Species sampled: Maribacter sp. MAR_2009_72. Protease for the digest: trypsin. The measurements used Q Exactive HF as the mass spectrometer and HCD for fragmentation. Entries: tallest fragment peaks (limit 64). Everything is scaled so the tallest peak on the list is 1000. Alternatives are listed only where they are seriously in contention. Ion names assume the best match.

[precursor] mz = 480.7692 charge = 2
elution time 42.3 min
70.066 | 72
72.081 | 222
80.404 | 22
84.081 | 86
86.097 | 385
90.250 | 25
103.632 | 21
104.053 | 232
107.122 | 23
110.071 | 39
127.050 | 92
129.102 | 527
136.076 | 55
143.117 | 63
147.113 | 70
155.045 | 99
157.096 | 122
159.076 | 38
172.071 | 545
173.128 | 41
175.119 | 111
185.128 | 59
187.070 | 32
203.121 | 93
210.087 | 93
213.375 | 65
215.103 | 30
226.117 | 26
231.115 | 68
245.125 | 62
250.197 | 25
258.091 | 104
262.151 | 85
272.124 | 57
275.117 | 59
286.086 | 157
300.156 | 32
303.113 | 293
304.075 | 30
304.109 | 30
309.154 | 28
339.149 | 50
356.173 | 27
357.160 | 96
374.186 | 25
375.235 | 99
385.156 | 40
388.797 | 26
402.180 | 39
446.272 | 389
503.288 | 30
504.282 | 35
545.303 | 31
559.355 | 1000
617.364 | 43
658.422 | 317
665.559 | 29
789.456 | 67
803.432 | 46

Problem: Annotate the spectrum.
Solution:
y1	175.119
y2	262.151
y3	375.235
y4	446.272
y5	559.355
y6	658.422
b2	172.071
b3	303.113
b4	402.180
y2-NH3	245.125
b2-NH3	155.045
b3-NH3	286.086
b4-NH3	385.156
a3	275.117
a4	374.186
int. LA	185.128
int. MV-CO	203.121
int. MV	231.115
imm(V)	72.081
imm(L/I)	86.097
imm(M)	104.053

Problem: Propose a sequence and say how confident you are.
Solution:
- GNMVLALSR (99%)